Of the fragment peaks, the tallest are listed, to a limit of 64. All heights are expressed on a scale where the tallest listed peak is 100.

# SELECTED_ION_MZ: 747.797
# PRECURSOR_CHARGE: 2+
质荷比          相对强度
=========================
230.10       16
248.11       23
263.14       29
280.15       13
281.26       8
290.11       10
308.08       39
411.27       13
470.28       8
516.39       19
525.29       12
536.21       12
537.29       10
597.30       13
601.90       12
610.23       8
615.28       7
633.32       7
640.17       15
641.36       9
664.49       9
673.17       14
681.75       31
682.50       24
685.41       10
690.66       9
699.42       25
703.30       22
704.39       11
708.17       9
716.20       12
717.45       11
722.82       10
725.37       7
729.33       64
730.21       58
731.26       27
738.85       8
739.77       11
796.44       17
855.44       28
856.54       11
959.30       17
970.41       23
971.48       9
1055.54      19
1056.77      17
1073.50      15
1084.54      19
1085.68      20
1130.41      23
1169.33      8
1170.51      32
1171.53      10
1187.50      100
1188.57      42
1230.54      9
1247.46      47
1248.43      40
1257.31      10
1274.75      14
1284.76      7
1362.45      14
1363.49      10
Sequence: [Carbamidomethyl]-YSGGNYRDNYDN (high, 85%); alternatively another sequence or form (very low, 15%)
Elemental formula: C62H83N19O25
Intensity explained: 59%
Cleavages seen: 11 of 11
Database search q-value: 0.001
Neutral mass: 1493.579 Da
Matched peaks: 248.11 [y2]; 411.27 [y3]; 525.29 [y4]; 640.17 [y5]; 796.44 [y6]; 959.30 [y7]; 1073.50 [y8]; 1130.41 [y9]; 1187.50 [y10]; 1274.75 [y11]; 308.08 [b2]; 536.21 [b5]; 699.42 [b6]; 855.44 [b7]; 970.41 [b8]; 1084.54 [b9]; 1247.46 [b10]; 1362.45 [b11]; 681.75 [b11++]; 230.10 [y2-H2O]; 1055.54 [y8-H2O]; 1170.51 [y10-NH3]; 290.11 [b2-H2O]; 1230.54 [b10-NH3]; 615.28 [b10-H2O++]; 280.15 [a2]; 738.85 [parent-H2O++]; 856.54 [b7 iso1]; 971.48 [b8 iso1]; 1171.53 [y10-NH3 iso1]; 1188.57 [y10 iso1]; 1248.43 [b10 iso1]; 1363.49 [b11 iso1]

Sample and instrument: Organism: Mus musculus. The study identifies proteins that bind PDZD8 in mouse Neuro2A cells. FLAG-PDZD8 complexes were purified with anti-FLAG antibody from cells stably expressing FLAG-PDZD8 or a control vector, and peptides found in the control were subtracted from those in the FLAG-PDZD8 pull-down. The sample: strain: Neuro2A; material: anti-FLAG immunoprecipitate from whole cell extract; extract: anti-FLAG affinity purification, SDS-PAGE. Protease used: trypsin. Analysis was carried out on LTQ Orbitrap. Fragment m/z values are accurate only to about 0.5.